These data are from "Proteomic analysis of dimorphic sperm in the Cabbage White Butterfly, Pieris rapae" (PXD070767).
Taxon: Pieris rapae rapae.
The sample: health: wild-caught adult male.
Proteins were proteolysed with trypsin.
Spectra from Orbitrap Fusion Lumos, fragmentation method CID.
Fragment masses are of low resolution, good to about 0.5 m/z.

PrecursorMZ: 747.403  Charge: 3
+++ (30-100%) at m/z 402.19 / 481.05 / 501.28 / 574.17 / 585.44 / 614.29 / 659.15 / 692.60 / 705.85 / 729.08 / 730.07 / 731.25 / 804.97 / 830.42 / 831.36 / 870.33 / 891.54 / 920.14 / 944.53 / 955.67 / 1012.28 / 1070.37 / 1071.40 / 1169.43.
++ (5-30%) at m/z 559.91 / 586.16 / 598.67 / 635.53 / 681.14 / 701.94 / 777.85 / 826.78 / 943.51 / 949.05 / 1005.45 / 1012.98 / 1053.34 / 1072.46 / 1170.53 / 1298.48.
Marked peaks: 402.19 y(4), 501.28 y(5) +V, 614.29 y(6) +I, 830.42 y(8) +SE, 943.51 y(9) +L, 1071.40 y(10) +Q, 586.16 y(11)++ +V, 635.53 y(12)++ +V, 826.78 y(16)++, 891.54 y(17)++ +E, 949.05 y(18)++ +D, 1005.45 y(19)++ +L, 659.15 b(6), 1070.37 b(10), 1169.43 b(11) +V, 585.44 b(11)++, 705.85 b(13)++ +QL, 870.33 b(16)++ +SEI, 920.14 b(17)++ +V, 955.67 b(18)++ +A, 1012.28 b(19)++ +L, 1053.34 b(10)-NH3, 804.97 b(15)-H2O++, 831.36 y(8) isotope, 1072.46 y(10) isotope
Call: DDLDEAAQLVVQLSEIVALAK
Assignment confidence: 99%
PTMs: none | Chemical formula: C98H166N24O35 | Calculated monoisotopic mass: 2239.1947 Da | Share of listed intensity explained: 66% | Bond coverage: 15 of 20 | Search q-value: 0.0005